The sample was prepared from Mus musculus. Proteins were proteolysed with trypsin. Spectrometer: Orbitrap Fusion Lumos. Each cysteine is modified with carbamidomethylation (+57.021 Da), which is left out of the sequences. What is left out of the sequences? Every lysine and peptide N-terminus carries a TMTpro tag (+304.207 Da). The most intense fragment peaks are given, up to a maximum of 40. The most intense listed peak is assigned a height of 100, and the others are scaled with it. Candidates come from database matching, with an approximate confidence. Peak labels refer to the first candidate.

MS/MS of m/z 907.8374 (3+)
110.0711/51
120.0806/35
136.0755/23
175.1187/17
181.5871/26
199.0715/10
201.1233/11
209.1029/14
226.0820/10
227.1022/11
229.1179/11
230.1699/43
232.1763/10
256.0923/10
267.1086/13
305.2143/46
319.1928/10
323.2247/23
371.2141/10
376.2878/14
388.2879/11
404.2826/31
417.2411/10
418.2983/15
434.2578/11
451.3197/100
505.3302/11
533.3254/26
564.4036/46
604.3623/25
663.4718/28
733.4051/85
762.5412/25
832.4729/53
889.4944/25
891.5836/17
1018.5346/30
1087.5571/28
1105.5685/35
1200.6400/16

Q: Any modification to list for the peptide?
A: No modifications to list.

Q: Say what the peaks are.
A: imm H (110.0711), imm F (120.0806), int. SL (201.1233), int. AH (209.1029), int. EV (229.1179), int. HE (267.1086), tag ion (305.2143), a1 (376.2878), b1 (404.2826), y1 (451.3197), a2 (505.3302), b2 (533.3254), y2 (564.4036), b3 (604.3623), y3 (663.4718), b4 (733.4051), y4 (762.5412), b5 (832.4729), b6 (889.4944), y5 (891.5836), b7 (1018.5346), b8-H2O (1087.5571), b8 (1105.5685), b9-H2O (1200.6400)

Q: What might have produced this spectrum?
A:
* VEAEVGESLFQEAHEVVLK, probability 0.99

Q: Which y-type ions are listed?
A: y1, y2, y3, y4 and y5.

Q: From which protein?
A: Glutathione S-transferase theta-3 (Gstt3, Q99L20), residues 198 to 216.